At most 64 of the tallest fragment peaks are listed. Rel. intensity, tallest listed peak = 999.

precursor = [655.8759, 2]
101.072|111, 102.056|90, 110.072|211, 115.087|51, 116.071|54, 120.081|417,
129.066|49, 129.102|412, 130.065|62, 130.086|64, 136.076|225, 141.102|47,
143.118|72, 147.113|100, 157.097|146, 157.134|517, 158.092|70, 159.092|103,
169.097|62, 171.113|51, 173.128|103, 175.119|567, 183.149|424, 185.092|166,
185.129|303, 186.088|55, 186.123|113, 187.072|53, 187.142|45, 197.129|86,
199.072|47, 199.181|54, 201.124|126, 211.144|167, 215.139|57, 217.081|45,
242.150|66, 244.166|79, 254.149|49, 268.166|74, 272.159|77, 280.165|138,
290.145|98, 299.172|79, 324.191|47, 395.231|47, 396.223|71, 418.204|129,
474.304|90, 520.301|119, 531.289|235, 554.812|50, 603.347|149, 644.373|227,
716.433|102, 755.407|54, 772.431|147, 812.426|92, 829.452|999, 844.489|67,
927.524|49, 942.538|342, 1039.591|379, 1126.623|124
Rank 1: ALSPLGQLLQDR (prob. 0.99)
Formula: C57H99N17O18 | Error: +1.4 ppm | Share of listed intensity explained: 67% | Bonds covered: 10 of 11 | Protein: Monocarboxylate transporter 4 (SLC16A3, O15427) | Location: 162-173 | Precursor neutral mass: 1309.737 Da | Stretches of unproven order: A1-L2
Assigned peaks: 101.072 imm. Q | 143.118 internal LG-CO | 157.097 internal SP-CO | 157.134 a(2) | 158.092 y(1)-NH3 | 171.113 internal LG | 173.128 internal LS-CO | 175.119 y(1) | 183.149 internal PL-CO | 185.092 internal SP | 185.129 b(2) | 186.088 internal GQ | 201.124 internal LS | 211.144 internal PL | 242.150 internal QL | 244.166 a(3) | 254.149 b(3)-H2O | 268.166 internal PLG | 272.159 b(3) | 290.145 y(2) | 299.172 internal LGQ | 396.223 internal PLGQ | 418.204 y(3) | 520.301 y(9) 2+ | 531.289 y(4) | 554.812 y(10)-H2O 2+ | 644.373 y(5) | 755.407 y(6)-NH3 | 772.431 y(6) | 812.426 y(7)-NH3 | 829.452 y(7) | 942.538 y(8) | 1039.591 y(9) | 1126.623 y(10)

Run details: Sample source (organism): Homo sapiens. Sample conditions: material: primary fibroblasts; treatment: untreated control; extract: cytoplasmic fraction; method: LC-MS/MS data-dependent, Q Exactive, label-free. Ion dissociation was performed by HCD.